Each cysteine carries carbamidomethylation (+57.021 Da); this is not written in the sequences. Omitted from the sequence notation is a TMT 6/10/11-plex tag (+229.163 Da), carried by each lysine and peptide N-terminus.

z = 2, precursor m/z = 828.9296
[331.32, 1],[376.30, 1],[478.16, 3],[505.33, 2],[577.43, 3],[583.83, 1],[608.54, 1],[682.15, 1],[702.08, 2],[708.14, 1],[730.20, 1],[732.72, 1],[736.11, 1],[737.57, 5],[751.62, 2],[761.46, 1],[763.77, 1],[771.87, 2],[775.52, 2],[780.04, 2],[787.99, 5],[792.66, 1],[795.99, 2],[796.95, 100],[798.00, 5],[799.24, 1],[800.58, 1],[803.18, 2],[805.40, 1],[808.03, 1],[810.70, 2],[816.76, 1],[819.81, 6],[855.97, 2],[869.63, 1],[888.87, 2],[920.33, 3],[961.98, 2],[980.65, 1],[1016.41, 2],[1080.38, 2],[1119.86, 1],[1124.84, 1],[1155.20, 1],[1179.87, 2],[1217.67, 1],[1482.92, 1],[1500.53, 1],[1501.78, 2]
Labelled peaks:
y6	920.33
b2	478.16
b3	577.43
b4	737.57
prec-H2O^2+	819.81
Best hit: TFVCGPM(ox)NEK
Probability: 90%
Modifications: oxidation on M7 | Molecular formula: C66[13C]8H119N15[15N]2O21S2 | Calculated monoisotopic mass: 1655.8417 Da | Error: +1.8 ppm | Explained intensity: 11% | Bonds covered: 3 of 9 | Source protein: phosphoenolpyruvate carboxykinase (GTP) (PAPYR_1883, A0ABQ8UUK3) | Position in protein: 115-124 | Protein's organism: Paratrimastix pyriformis

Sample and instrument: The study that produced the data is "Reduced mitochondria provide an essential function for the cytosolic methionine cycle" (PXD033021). Taxon: Paratrimastix pyriformis. Protease for the digest: trypsin. The measurements used Orbitrap Fusion as the mass spectrometer and CID for fragmentation. Fragments were measured at unit resolution, so match them within 0.5 m/z.